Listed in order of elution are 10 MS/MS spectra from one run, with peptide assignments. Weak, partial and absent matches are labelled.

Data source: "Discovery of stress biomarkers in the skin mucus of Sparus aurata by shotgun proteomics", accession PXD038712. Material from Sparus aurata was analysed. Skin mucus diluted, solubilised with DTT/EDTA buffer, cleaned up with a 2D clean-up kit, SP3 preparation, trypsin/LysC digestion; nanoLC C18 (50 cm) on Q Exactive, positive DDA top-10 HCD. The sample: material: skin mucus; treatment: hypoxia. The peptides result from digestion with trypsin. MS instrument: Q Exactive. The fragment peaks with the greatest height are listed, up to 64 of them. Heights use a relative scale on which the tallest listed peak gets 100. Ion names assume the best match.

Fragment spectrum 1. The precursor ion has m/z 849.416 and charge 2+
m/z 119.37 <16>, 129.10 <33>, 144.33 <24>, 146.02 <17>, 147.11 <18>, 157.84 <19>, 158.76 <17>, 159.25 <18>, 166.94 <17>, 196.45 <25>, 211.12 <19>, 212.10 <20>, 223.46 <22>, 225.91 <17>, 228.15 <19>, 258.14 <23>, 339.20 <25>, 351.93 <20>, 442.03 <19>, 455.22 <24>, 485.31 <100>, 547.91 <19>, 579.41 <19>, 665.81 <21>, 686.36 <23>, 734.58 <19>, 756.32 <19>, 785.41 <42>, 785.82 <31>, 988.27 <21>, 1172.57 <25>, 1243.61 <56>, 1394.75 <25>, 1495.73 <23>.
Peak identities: no ion series assigned
Hits: no peptide assigned
Neutral mass: 1696.817 Da

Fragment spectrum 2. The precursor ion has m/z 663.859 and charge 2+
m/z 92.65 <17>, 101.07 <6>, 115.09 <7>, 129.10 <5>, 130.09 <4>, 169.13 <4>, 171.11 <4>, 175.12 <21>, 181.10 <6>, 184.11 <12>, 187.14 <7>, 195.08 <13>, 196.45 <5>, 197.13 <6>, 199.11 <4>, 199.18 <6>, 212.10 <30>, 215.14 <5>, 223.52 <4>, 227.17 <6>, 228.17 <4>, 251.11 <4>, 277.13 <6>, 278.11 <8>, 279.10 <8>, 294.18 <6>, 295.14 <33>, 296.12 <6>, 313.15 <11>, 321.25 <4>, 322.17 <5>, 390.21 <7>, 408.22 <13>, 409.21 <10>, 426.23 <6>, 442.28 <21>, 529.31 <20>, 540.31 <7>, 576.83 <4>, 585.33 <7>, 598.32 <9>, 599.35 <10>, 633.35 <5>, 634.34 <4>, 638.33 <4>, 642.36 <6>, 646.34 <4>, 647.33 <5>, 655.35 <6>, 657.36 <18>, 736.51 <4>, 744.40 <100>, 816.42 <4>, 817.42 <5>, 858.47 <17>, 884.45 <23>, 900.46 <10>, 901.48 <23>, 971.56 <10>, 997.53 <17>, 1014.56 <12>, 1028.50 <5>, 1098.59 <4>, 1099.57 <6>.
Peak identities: no ion series assigned
Hits: unknown
Neutral mass: 1325.703 Da

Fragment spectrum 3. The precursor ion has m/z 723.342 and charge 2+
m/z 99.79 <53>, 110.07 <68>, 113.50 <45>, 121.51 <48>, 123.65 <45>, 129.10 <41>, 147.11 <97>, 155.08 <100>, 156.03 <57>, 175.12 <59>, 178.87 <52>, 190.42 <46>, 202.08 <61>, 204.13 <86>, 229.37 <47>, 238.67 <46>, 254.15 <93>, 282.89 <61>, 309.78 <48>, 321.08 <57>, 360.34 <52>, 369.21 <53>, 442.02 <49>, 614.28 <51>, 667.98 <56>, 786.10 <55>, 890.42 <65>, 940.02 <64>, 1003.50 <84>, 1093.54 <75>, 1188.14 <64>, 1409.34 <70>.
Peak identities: no ion series assigned
Hits: unknown
Neutral mass: 1444.669 Da

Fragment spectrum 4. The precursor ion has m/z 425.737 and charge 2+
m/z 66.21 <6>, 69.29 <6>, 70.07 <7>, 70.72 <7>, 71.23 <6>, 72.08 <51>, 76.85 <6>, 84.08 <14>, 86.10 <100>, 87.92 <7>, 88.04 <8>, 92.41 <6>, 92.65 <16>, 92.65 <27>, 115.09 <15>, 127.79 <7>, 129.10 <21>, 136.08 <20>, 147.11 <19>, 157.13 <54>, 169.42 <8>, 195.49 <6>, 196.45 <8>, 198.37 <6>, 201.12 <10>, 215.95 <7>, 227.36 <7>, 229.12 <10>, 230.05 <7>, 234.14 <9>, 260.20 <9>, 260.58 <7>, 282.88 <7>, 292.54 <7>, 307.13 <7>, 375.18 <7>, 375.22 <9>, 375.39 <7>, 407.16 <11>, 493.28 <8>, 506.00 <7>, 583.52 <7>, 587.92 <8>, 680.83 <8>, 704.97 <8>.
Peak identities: no ion series assigned
Hits: not identified
Neutral mass: 849.459 Da

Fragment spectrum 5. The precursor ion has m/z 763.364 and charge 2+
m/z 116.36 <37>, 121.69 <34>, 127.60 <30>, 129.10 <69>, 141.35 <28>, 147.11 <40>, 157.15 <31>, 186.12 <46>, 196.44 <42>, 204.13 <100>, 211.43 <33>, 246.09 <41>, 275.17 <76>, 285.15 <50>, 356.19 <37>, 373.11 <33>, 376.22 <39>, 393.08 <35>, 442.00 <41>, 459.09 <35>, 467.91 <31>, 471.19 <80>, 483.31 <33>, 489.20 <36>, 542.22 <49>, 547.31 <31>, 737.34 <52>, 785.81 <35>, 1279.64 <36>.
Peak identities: no ion series assigned
Hits: no confident match
Neutral mass: 1524.713 Da

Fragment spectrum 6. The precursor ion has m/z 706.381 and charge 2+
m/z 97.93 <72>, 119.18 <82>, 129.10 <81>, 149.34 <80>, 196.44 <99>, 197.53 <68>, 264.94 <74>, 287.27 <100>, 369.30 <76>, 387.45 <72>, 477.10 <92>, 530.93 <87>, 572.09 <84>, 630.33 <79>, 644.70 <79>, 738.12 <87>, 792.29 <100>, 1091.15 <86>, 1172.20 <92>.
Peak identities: {"630.33": "y7"}
Hits:
  KGQPNGTVGGRGGAR	about even
Neutral mass: 1410.747 Da

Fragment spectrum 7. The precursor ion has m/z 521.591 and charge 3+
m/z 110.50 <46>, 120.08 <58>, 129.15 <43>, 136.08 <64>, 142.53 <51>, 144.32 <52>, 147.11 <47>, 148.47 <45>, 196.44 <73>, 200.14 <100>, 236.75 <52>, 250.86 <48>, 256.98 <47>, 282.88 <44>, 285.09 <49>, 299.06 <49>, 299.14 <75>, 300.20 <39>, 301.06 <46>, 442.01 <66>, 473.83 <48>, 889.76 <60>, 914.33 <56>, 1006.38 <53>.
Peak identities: no ion series assigned
Hits: no confident match
Neutral mass: 1561.751 Da

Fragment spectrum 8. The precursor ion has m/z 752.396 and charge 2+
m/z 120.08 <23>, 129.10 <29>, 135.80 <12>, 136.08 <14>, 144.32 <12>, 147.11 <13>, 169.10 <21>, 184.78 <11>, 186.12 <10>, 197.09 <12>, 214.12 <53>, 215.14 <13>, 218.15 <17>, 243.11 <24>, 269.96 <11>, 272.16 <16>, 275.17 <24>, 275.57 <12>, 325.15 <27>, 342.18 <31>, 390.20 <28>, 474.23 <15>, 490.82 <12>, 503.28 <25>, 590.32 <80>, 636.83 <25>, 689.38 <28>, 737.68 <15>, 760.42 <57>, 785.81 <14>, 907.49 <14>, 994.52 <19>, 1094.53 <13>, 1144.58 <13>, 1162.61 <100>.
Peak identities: no ion series assigned
Hits: no confident match
Neutral mass: 1502.777 Da

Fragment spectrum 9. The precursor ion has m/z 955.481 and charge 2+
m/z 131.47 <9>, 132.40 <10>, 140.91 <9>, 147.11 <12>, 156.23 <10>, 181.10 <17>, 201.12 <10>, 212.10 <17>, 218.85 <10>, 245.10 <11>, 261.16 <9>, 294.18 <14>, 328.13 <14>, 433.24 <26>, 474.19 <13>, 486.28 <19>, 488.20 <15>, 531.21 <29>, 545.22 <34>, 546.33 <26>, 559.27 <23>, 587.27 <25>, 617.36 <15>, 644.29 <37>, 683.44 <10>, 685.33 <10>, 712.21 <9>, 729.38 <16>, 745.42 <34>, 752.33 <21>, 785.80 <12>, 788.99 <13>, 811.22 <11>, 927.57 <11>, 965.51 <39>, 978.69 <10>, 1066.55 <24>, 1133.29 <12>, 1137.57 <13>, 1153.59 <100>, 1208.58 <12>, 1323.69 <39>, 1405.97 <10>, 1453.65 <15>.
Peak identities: no ion series assigned
Hits: no peptide assigned
Neutral mass: 1908.947 Da

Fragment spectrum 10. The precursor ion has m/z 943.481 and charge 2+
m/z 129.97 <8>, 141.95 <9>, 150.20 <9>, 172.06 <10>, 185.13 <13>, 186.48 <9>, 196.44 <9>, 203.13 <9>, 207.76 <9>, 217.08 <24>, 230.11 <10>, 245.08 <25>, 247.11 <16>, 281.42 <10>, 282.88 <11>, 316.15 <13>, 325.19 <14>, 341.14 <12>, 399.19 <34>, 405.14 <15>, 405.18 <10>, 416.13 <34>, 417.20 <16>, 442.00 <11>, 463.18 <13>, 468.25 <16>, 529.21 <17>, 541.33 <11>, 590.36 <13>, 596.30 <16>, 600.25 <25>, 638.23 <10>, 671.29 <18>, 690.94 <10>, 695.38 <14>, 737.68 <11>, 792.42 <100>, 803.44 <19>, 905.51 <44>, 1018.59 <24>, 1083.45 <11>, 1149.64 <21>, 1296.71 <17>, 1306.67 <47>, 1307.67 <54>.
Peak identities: no ion series assigned
Hits: unidentified
Neutral mass: 1884.947 Da